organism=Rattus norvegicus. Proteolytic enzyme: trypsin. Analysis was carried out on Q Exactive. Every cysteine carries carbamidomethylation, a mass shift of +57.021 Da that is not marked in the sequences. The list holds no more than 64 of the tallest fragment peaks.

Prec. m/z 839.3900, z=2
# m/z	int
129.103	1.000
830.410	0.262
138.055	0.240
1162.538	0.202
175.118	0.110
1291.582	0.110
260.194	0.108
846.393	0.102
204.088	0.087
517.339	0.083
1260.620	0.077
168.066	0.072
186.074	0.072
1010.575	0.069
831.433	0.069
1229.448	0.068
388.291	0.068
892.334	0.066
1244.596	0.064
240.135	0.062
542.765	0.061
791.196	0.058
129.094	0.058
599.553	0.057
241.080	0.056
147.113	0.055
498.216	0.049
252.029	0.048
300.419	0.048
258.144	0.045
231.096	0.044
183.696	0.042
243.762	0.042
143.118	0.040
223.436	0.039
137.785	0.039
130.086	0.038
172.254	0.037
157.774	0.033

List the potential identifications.
EEKEEEEEEEKLK
Confidence: secure, 99%

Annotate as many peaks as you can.
* 147.113 = y1 +K
* 260.194 = y2 +L
* 388.291 = y3 +K
* 517.339 = y4 +E
* 1162.538 = y9
* 1291.582 = y10 +E
* 129.103 = y1-18
* 130.086 = y1-17
* 241.080 = b2-18
* 498.216 = b4-18
* 231.096 = a2

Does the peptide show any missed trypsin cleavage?
2 (after K3 and K11).

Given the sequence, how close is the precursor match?
The calculated m/z equals 839.3887; accordingly, the error equals +1.5 ppm.